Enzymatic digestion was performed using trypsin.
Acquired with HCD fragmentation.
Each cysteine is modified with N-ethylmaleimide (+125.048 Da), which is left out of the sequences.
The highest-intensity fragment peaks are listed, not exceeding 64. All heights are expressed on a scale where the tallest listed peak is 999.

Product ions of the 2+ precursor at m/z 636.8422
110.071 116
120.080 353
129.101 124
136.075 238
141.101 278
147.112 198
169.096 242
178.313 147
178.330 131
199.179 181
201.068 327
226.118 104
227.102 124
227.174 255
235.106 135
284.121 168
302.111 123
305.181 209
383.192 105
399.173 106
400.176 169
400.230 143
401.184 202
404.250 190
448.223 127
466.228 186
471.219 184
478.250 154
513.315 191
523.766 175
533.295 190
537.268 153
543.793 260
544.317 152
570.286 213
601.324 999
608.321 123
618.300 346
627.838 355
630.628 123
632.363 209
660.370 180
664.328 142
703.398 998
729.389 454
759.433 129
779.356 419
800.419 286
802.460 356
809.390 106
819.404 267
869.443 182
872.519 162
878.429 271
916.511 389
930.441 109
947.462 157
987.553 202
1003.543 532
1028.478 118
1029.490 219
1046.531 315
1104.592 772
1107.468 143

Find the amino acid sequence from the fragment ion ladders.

The neutral mass is 1271.670 Da for the 2+ precursor at m/z 636.8422.

Starting from water plus a proton (19.018), the y series reads from the C-terminus:
y1 147.112: +128.094 = K
y3 305.181: +158.069 = a gap that fits A + S, or G + T (order open)
y4 404.250: +99.069 = V
y5 533.295: +129.045 = E
y6 632.363: +99.068 = V
y7 703.398: +71.035 = A
y8 802.460: +99.062 = V
y9 916.511: +114.051 = N
y10 1003.543: +87.032 = S
y11 1104.592: +101.049 = T
Subtracting the last y ion from MH+: 168.09 = a gap that fits A + P (order open)

b ladder, read from the N-terminal end, beginning with a proton (1.007):
b2 169.096: +168.089 = a gap that fits A + P (order open)
b(n) 471.219: +302.123 = unidentified residues
b(n) 570.286: +99.067 = V
b(n) 869.443: +299.157 = a gap that fits L/I + W (order open)

Putting the steps together: <168.089>TSNVAVEV<158.069>K. This is not a full sequence.

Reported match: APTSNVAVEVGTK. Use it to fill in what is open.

- AP: calculated 168.090, observed 168.089
- GT: calculated 158.069, observed 158.069
The peptide's calculated mass is 1271.672 Da.

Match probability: 0.99
Marked peaks:
mz,ion
129.101,y1-H2O
141.101,a2
147.112,y1
169.096,b2
305.181,y3
404.250,y4
471.219,b5
533.295,y5
543.793,y11-H2O++
570.286,b6
601.324,y12++
627.838,p-H2O++
632.363,y6
703.398,y7
802.460,y8
869.443,b9
916.511,y9
1003.543,y10
1104.592,y11